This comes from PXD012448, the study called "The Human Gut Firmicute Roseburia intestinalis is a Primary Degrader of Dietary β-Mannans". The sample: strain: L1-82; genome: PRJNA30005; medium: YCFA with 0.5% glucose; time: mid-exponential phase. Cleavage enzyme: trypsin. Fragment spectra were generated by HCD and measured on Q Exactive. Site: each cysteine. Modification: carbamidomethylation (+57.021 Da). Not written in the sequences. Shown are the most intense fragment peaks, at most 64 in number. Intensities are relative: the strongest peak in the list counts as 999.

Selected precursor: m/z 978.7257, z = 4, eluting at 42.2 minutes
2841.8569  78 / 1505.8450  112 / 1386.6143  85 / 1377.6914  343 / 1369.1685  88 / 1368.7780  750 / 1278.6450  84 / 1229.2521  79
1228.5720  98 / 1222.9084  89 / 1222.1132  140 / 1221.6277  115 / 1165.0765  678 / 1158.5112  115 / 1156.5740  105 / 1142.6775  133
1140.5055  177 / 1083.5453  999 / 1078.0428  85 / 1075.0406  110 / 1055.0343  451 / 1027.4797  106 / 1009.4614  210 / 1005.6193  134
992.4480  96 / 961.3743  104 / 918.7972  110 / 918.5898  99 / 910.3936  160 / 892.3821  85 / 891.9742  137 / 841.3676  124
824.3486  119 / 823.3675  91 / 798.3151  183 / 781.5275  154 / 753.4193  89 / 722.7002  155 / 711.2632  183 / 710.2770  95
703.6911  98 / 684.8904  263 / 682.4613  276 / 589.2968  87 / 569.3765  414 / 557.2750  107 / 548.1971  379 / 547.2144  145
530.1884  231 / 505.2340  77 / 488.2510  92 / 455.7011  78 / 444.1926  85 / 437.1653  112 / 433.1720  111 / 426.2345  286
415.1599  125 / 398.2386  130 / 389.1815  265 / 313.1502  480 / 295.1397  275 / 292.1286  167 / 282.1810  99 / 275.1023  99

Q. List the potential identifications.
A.
  QYGTDYISVMPTNLYGPNDNYHPEHSHVLPALIR, 99%

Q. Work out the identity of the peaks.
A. 1083.55 [y19²⁺]; 1368.78 [y12]; 1165.08 [y20²⁺]; 313.15 [int. PTN]; 1055.03 [y18²⁺]; 569.38 [y5]; 548.20 [b5-NH3]; 1377.69 [y24²⁺]; 426.23 [int. PTNL]; 682.46 [y6]; 295.14 [int. PTN-H2O]; 684.89 [y12²⁺]; 1009.46 [b9-H2O]; 711.26 [b6-NH3]; 1140.51 [b10-H2O]; 292.13 [b2]; 910.39 [b8-H2O]; 722.70 [y19³⁺]; 781.53 [y7]; 547.21 [b5-H2O]; 891.97 [y15²⁺]; 1005.62 [y9]; 1142.68 [y10]; 841.37 [b7]; 824.35 [b7-NH3]; 1221.63 [y21²⁺]; 1158.51 [b10]; 437.17 [int. YGTD]; 1505.85 [y13]; 433.17 [b4-NH3]; 918.80 [y24³⁺]; 1075.04 [y19-NH3²⁺]; 1027.48 [b9]; 1156.57 [y20-NH3²⁺]; 918.59 [y8]; 282.18 [int. LPA]; 275.10 [b2-NH3]; 703.69 [y18³⁺]; 710.28 [b6-H2O]; 823.37 [b7-H2O]; 753.42 [y13²⁺]; 1369.17 [y24-NH3²⁺]; 589.30 [int. PTNLY]; 444.19 [int. MPTN]; 1278.65 [y22²⁺]

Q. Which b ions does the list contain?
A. b2, b7, b9 and b10.

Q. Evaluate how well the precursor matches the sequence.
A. Error in ppm: 0.0 (calculated m/z 978.7257).

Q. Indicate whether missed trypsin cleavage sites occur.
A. Zero.